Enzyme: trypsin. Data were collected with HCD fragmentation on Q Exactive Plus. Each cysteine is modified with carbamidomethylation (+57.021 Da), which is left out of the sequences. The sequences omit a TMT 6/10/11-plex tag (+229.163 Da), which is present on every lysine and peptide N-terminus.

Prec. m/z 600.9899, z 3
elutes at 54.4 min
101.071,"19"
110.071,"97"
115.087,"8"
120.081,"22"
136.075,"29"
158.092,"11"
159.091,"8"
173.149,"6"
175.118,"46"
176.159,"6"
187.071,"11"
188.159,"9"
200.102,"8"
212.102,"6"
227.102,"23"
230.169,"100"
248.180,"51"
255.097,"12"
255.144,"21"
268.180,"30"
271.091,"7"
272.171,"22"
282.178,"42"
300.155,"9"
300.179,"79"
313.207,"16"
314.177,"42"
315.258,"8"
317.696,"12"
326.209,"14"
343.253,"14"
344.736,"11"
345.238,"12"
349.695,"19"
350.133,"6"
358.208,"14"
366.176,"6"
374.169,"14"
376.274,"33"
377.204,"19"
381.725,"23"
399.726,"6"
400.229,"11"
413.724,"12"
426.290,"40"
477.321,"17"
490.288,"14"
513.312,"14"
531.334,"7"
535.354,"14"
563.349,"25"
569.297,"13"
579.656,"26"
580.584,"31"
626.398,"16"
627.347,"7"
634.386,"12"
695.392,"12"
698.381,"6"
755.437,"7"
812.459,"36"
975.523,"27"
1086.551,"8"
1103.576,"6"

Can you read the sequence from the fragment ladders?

Neutral mass 1799.948 Da (precursor m/z 600.9899, 3+).

Stepping through the y ions from the C-terminus, beginning from water plus a proton (19.018):
y1 175.118: +156.100 = R
y2 272.171: +97.053 = P
y3 400.229: +128.058 = Q
y4 513.312: +113.083 = L/I
y5 626.398: +113.086 = L/I
y6 755.437: +129.039 = E
y7 812.459: +57.022 = G
y8 975.523: +163.064 = Y
y9 1103.576: +128.053 = Q
Step from the final y ion to the whole peptide (MH+): 697.38 = an unassigned stretch

b series, N-terminal residue first, counted from a proton (1.007):
b1 377.204: +376.197 = M(+15.99) with the terminal +229.16
b2 490.288: +113.084 = L/I
b3 627.347: +137.059 = H
b4 698.381: +71.034 = A

Calculated mass 1799.956 Da; matched peptide M(+15.99)LHAQYGELIQPR. The mass differences alone cannot distinguish L from I.

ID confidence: confident, 99%
Ion assignments: 175.118 (y1) | 272.171 (y2) | 400.229 (y3) | 513.312 (y4) | 626.398 (y5) | 755.437 (y6) | 812.459 (y7) | 975.523 (y8) | 1103.576 (y9) | 377.204 (b1) | 490.288 (b2) | 627.347 (b3) | 314.177 (b3(2+)) | 698.381 (b4) | 349.695 (b4(2+)) | 413.724 (b5(2+)) | 158.092 (y1-NH3) | 255.144 (y2-NH3) | 1086.551 (y9-NH3) | 426.290 (b2-CH4SO) | 563.349 (b3-CH4SO) | 634.386 (b4-CH4SO) | 579.656 (precursor-CH4SO(3+)) | 300.155 (internal GEL) | 350.133 (internal YGE) | 101.071 (immonium Q) | 110.071 (immonium H) | 136.075 (immonium Y) | 230.169 (whole tag)